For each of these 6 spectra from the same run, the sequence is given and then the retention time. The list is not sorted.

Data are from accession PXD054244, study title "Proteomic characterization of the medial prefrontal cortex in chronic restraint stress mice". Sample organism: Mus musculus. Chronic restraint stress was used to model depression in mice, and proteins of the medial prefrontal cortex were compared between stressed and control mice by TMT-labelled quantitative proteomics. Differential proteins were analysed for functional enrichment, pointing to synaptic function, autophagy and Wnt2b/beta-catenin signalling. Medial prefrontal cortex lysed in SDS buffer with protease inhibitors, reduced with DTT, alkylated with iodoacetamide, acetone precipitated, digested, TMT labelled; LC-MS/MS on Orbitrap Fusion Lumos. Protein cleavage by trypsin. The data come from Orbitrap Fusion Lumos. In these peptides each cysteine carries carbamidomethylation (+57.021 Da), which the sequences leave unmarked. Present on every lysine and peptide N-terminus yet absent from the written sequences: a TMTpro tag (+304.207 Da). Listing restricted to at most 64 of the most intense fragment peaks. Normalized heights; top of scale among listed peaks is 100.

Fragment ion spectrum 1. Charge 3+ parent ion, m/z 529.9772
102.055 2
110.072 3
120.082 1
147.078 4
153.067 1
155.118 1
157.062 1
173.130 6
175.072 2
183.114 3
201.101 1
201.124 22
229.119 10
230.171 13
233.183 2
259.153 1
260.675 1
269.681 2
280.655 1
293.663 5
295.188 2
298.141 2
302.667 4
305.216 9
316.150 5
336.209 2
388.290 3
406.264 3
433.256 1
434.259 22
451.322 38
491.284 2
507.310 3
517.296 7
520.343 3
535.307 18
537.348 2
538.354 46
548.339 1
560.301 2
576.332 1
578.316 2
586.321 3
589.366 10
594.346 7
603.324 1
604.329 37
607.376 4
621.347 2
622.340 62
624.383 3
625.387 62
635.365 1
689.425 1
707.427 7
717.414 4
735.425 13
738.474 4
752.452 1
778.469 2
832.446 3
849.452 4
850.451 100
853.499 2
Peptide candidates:
* ETSLDISSK [high, 99%]
Peak labels:
102.055	immonium E
147.078	SS-CO internal
157.062	SS-H2O internal
173.130	SL-CO internal
175.072	SS internal
183.114	SL-H2O internal
201.124	SL internal
229.119	LD internal
260.675	y2-H2O++
269.681	y2++
298.141	SLD-H2O internal
305.216	tag ion
316.150	SLD internal
406.264	a1
434.259	b1
451.322	y1
507.310	a2
517.296	b2-H2O
520.343	y2-H2O
535.307	b2
538.354	y2
594.346	a3
604.329	b3-H2O
607.376	y3-H2O
622.340	b3
625.387	y3
707.427	a4
717.414	b4-H2O
735.425	b4
738.474	y4
832.446	b5-H2O
850.451	b5
853.499	y5
Retention time: 32.8 min

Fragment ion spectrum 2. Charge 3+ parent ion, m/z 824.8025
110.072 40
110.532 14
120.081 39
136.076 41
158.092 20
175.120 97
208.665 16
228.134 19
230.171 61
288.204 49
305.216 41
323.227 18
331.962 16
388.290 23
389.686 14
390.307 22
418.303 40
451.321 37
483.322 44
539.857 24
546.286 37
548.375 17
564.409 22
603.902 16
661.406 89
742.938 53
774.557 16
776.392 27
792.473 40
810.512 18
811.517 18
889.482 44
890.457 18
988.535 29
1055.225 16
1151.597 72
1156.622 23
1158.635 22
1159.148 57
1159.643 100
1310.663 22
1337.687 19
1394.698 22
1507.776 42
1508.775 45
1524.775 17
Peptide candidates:
* LKDLGADYVLTEEELR [high, 99%]
Peak labels:
136.076	immonium Y
158.092	y1-NH3
175.120	y1
288.204	y2
305.216	tag ion
390.307	a1
418.303	b1
483.322	b3++
539.857	b4++
546.286	y4
603.902	b6++
661.406	b7++
742.938	b8++
776.392	y6
792.473	b9++
889.482	y7
988.535	y8
1151.597	y9
1337.687	y11
1394.698	y12
1507.776	y13
1508.775	y13 isotope
Retention time: 48.8 min

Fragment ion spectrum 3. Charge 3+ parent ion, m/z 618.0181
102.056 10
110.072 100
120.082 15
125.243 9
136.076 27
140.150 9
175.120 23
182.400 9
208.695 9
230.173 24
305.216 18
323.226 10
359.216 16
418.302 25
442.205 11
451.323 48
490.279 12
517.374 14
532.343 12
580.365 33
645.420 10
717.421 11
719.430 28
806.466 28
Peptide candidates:
* LVSDSLSEHEK [high, 99%]
Peak labels:
102.056	immonium E
110.072	immonium H
305.216	tag ion
359.216	y3++
418.302	b1
451.323	y1
517.374	b2
580.365	y2
717.421	y3
719.430	b4
806.466	b5
Retention time: 30.6 min

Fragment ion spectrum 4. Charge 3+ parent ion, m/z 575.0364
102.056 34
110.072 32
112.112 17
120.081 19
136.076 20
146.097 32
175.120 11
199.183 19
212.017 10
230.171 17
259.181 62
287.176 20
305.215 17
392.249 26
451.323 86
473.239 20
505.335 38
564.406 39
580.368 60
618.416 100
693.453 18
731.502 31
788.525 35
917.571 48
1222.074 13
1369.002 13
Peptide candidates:
* SILIGEILEK [high, 99%]
Peak labels:
102.056	immonium E
305.215	tag ion
392.249	b1
451.323	y1
505.335	b2
580.368	y2
618.416	b3
693.453	y3
731.502	b4
788.525	b5
917.571	b6
Retention time: 55.5 min

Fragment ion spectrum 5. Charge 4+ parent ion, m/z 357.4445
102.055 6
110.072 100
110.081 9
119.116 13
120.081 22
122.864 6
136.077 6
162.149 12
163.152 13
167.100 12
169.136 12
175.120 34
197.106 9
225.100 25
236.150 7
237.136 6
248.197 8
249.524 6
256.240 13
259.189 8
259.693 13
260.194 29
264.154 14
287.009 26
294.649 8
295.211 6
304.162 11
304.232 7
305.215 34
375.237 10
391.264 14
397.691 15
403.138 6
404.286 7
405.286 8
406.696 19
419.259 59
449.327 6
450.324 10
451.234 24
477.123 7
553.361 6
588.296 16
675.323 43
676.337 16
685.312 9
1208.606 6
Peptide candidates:
* NPVHSHFER [high, 99%]
Peak labels:
102.055	immonium E
110.072	immonium H
120.081	immonium F
175.120	y1
197.106	HS-CO internal
225.100	HS internal
237.136	VH internal
294.649	y4++
304.162	y2
305.215	tag ion
391.264	a1
397.691	y6-H2O++
406.696	y6++
419.259	b1
451.234	y3
588.296	y4
675.323	y5
Retention time: 19.5 min

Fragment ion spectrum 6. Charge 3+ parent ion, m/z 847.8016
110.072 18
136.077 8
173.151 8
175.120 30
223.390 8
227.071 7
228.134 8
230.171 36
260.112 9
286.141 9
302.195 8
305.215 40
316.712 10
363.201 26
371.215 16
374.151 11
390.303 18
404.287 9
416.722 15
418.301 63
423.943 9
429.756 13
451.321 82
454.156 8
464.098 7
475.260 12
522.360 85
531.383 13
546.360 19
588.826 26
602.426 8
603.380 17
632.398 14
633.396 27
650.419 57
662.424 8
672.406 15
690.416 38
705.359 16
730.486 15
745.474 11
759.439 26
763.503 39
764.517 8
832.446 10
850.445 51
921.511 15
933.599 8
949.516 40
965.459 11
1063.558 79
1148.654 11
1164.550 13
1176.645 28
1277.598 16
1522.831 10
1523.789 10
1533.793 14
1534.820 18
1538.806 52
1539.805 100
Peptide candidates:
* LQGSCVNISTEDGLLQAK [high, 99%]
Peak labels:
228.134	NI internal
286.141	DGL internal
305.215	tag ion
374.151	CVN internal
390.303	a1
418.301	b1
451.321	y1
522.360	y2
546.360	b2
603.380	b3
633.396	y3-NH3
650.419	y3
662.424	a4
672.406	b4-H2O
690.416	b4
763.503	y4
850.445	b5
949.516	b6
1063.558	b7
1148.654	a8
1176.645	b8
Retention time: 44.0 min